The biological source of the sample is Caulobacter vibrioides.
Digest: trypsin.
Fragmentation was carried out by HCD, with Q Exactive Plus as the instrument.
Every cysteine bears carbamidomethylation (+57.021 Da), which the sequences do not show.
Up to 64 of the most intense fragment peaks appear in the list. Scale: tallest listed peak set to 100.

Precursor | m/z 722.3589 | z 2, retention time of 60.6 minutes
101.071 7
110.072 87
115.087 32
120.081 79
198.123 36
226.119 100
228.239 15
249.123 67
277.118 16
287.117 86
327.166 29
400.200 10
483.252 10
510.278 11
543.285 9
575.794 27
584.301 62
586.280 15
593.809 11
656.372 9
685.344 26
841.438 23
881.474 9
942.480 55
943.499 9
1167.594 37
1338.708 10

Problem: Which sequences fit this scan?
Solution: FEPQTGVVWLHM, 99%

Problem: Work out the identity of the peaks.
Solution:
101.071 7 immonium Q
110.072 87 immonium H
115.087 32 ?
120.081 79 immonium F
198.123 36 PQ-CO internal
226.119 100 PQ internal
228.239 15 ?
249.123 67 a2
277.118 16 b2
287.117 86 y2
327.166 29 PQT internal
400.200 10 y3
483.252 10 PQTGV internal
510.278 11 ?
543.285 9 ?
575.794 27 y10-NH3++
584.301 62 y10++
586.280 15 y4
593.809 11 ?
656.372 9 ?
685.344 26 y5
841.438 23 y7
881.474 9 ?
942.480 55 y8
943.499 9 ?
1167.594 37 y10
1338.708 10 ?

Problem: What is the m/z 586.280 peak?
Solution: Assignment for m/z 586.280: y4, i.e. the last 4 residues (WLHM), charge 1+.